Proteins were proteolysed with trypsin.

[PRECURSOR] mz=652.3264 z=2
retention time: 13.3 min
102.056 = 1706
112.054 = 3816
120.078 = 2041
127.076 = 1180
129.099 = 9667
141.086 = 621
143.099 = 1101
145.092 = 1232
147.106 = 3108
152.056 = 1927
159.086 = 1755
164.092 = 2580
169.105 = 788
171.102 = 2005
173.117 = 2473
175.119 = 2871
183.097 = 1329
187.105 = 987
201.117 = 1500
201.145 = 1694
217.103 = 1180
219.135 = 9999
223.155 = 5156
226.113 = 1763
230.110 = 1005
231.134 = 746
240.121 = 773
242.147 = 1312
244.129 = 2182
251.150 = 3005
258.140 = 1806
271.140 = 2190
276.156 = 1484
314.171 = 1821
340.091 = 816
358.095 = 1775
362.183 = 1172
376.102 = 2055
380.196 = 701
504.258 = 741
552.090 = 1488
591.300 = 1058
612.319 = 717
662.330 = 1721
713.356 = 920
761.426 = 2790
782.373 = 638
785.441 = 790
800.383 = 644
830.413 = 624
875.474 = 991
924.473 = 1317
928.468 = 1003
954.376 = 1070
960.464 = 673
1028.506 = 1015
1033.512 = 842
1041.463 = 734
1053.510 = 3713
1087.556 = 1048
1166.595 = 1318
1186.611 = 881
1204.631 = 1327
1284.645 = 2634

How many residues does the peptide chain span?
Peptide length = 11 residues.

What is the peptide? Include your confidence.
  HIEYVASLDEK	0.90

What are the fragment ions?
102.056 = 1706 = E immonium
112.054 = 3816 = ?
120.078 = 2041 = ?
127.076 = 1180 = ?
129.099 = 9667 = ?
141.086 = 621 = ?
143.099 = 1101 = ?
145.092 = 1232 = ?
147.106 = 3108 = ?
152.056 = 1927 = ?
159.086 = 1755 = ?
164.092 = 2580 = ?
169.105 = 788 = ?
171.102 = 2005 = ?
173.117 = 2473 = ?
175.119 = 2871 = ?
183.097 = 1329 = ?
187.105 = 987 = ?
201.117 = 1500 = ?
201.145 = 1694 = ?
217.103 = 1180 = ?
219.135 = 9999 = ?
223.155 = 5156 = a2
226.113 = 1763 = ?
230.110 = 1005 = ?
231.134 = 746 = ?
240.121 = 773 = ?
242.147 = 1312 = ?
244.129 = 2182 = ?
251.150 = 3005 = b2
258.140 = 1806 = y2-H2O
271.140 = 2190 = ?
276.156 = 1484 = y2
314.171 = 1821 = ?
340.091 = 816 = ?
358.095 = 1775 = ?
362.183 = 1172 = b3-H2O
376.102 = 2055 = ?
380.196 = 701 = b3
504.258 = 741 = y4
552.090 = 1488 = ?
591.300 = 1058 = y5
612.319 = 717 = ?
662.330 = 1721 = y6
713.356 = 920 = b6
761.426 = 2790 = ?
782.373 = 638 = b7-H2O
785.441 = 790 = ?
800.383 = 644 = b7
830.413 = 624 = ?
875.474 = 991 = ?
924.473 = 1317 = y8
928.468 = 1003 = ?
954.376 = 1070 = ?
960.464 = 673 = ?
1028.506 = 1015 = b9
1033.512 = 842 = ?
1041.463 = 734 = ?
1053.510 = 3713 = y9
1087.556 = 1048 = ?
1166.595 = 1318 = y10
1186.611 = 881 = ?
1204.631 = 1327 = ?
1284.645 = 2634 = ?